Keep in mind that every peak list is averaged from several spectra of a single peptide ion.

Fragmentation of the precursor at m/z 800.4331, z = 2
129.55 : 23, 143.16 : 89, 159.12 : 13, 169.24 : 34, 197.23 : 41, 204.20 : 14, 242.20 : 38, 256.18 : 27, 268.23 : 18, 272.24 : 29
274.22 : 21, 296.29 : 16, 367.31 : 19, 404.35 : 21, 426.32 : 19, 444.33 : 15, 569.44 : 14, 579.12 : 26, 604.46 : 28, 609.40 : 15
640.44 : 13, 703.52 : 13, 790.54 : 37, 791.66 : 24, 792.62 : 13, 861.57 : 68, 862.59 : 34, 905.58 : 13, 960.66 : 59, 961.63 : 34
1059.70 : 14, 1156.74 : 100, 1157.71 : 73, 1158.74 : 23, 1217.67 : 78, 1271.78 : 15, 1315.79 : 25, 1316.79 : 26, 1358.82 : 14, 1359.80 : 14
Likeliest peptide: AVASDPVVASVAESLGK (98%)
Formula: C69H118N18O25 | Monoisotopic mass: 1598.8516 Da | Matched intensity: 61% | Bonds covered: 11 of 16 | Order not fixed by the main ion series: A1-A3, A12-E13, S14-L15, G16-K17
Fragment matches: {"y12": 1156.74, "a2": 143.16, "y12 13C": 1157.71, "y9": 861.57, "y10": 960.66, "b3": 242.20, "y8": 790.54, "y10 13C": 961.63, "y9 13C": 862.59, "y6": 604.46, "y12 2+": 579.12, "y4": 404.35, "b5-H2O": 426.32, "y13": 1271.78, "b5": 444.33, "y14": 1358.82, "y11": 1059.70, "y2": 204.20, "y14 13C": 1359.80, "b7": 640.44, "y7": 703.52}

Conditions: The origin of the sample is Zea mays. Precursor fragmentation: HCD. MS2 resolution: low (0.5 m/z tolerance).